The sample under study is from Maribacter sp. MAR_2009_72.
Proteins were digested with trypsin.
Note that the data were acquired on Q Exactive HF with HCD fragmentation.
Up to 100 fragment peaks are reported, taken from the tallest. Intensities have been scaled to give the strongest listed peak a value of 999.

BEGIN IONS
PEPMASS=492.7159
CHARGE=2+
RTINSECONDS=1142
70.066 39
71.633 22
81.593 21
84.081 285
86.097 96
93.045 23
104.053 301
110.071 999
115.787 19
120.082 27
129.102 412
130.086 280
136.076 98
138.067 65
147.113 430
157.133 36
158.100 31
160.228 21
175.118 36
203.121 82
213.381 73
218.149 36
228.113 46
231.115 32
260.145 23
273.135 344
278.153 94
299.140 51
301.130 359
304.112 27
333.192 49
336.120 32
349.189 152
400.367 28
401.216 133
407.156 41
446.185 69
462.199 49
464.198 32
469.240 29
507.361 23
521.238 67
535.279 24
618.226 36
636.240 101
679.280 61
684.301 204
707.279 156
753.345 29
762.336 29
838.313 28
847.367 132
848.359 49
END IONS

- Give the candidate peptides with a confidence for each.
  HYYGDAMK (very high, 99%)

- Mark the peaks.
  147.113 → y1 +K
278.153 → y2 +M
349.189 → y3 +A
521.238 → y5 +GD
684.301 → y6 +Y
847.367 → y7 +Y
301.130 → b2 +HY
464.198 → b3 +Y
636.240 → b5 +GD
707.279 → b6 +A
838.313 → b7 +M
129.102 → y1-H2O
130.086 → y1-NH3
260.145 → y2-H2O
446.185 → b3-H2O
618.226 → b5-H2O
273.135 → a2
679.280 → a6
336.120 → internal-YGD
407.156 → internal-YGDA
84.081 → K-NH3 immonium
104.053 → M immonium
110.071 → H immonium
136.076 → Y immonium

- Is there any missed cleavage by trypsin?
  No, none.

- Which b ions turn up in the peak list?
  b2, b3, b5, b6 and b7.

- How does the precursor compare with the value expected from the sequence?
  Theoretical m/z 492.7158; mass error +0.1 ppm.

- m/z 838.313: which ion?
  It is b7 at m/z 838.313: the first 7 residues (HYYGDAM), charge 1+.